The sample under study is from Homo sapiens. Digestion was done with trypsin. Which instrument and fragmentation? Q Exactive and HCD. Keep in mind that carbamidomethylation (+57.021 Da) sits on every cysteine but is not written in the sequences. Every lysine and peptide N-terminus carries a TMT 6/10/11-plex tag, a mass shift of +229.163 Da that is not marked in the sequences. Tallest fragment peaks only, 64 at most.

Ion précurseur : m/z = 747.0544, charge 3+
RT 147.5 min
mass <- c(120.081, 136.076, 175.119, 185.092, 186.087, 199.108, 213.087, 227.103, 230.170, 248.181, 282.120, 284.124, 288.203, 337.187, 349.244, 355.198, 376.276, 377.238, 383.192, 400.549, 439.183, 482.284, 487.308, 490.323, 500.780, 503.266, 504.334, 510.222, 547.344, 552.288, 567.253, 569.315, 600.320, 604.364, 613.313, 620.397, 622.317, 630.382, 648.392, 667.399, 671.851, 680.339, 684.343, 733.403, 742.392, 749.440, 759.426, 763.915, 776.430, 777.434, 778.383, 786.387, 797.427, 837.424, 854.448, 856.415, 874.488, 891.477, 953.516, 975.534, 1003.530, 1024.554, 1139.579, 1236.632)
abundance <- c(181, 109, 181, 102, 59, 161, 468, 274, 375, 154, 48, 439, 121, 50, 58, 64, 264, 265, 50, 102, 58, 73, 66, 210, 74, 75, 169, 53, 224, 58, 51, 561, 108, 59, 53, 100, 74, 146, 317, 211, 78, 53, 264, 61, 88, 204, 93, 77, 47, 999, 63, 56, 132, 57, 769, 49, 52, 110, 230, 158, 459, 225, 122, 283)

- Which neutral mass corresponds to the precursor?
  2238.141 Da, i.e. (m/z − 1.00728) × 3.

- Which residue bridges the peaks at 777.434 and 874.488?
  Observed 97.054, residue mass 97.053, matched to proline (P).

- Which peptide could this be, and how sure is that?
  1. FLGTEPEPDAVGLDSGHIR: confident, 99%

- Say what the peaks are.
  120.081 is immonium F, 175.119 is y1, 185.092 is PD-CO internal, 199.108 is EP-CO internal, 213.087 is PD internal, 227.103 is EP internal, 230.170 is cleaved tag, 282.120 is SGH internal, 284.124 is PDA internal, 288.203 is y2, 349.244 is a1, 377.238 is b1, 383.192 is PDAV internal, 439.183 is PEPD internal, 482.284 is y4, 490.323 is b2, 510.222 is PEPDA internal, 547.344 is b3, 552.288 is y5-NH3, 569.315 is y5, 620.397 is a4, 630.382 is b4-H2O, 648.392 is b4, 684.343 is y6, 749.440 is a5, 759.426 is b5-H2O, 777.434 is b5, 797.427 is y7, 837.424 is y8-NH3, 854.448 is y8, 874.488 is b6, 953.516 is y9, 975.534 is a7, 1003.530 is b7, 1024.554 is y10, 1139.579 is y11, 1236.632 is y12

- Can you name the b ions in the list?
  b1, b2, b3, b4, b5, b6 and b7.

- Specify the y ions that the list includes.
  y1, y2, y4, y5, y6, y7, y8, y9, y10, y11 and y12.

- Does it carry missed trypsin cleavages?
  There are none.